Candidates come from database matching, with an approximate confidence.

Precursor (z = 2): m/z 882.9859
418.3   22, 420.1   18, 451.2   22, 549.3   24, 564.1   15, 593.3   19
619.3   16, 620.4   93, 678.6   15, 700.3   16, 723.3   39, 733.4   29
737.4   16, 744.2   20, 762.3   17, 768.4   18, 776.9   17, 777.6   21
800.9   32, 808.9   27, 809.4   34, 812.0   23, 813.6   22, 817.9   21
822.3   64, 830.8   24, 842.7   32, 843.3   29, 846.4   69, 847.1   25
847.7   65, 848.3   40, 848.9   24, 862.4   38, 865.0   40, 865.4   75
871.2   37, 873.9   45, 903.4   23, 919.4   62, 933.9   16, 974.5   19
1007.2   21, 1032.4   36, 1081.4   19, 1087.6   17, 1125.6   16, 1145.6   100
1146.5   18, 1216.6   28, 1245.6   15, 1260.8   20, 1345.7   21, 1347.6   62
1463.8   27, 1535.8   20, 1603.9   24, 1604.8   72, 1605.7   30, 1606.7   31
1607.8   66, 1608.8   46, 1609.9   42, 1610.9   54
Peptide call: [TMTpro]-LSDLLGALEETSGR - 99%
Modifications: a TMTpro tag on the N-terminus; Calculated mass: 1763.9590 Da; Error: -1.0 ppm; Share of listed intensity explained: 33%; Source protein: Aminopeptidase N (KY5_2782, A0A291Q7N3); Residues: 424-437; Taxon: Streptomyces formicae; Precursor neutral mass: 1763.957 Da
Marked peaks: 418.3 b_1; 420.1 y_4; 549.3 y_5; 620.4 b_3; 733.4 b_4; 846.4 b_5; 862.4 y_8; 873.9 parent-H2O++; 919.4 y_9; 974.5 b_7; 1032.4 y_10; 1087.6 b_8; 1145.6 y_11; 1146.5 y_11 isotope; 1216.6 b_9; 1345.7 b_10; 1347.6 y_13

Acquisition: The sample derives from Streptomyces formicae. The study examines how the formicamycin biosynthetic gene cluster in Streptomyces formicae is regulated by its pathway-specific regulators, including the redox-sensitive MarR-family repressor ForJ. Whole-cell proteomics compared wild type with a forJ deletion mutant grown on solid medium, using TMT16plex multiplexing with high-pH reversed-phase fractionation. The sample: material: whole-cell biomass; medium: SFM agar; time: 5 days growth. The enzyme used for digestion was trypsin. Run on Orbitrap Eclipse, fragmented with CID. The fragment scans are low resolution (about ±0.5 m/z).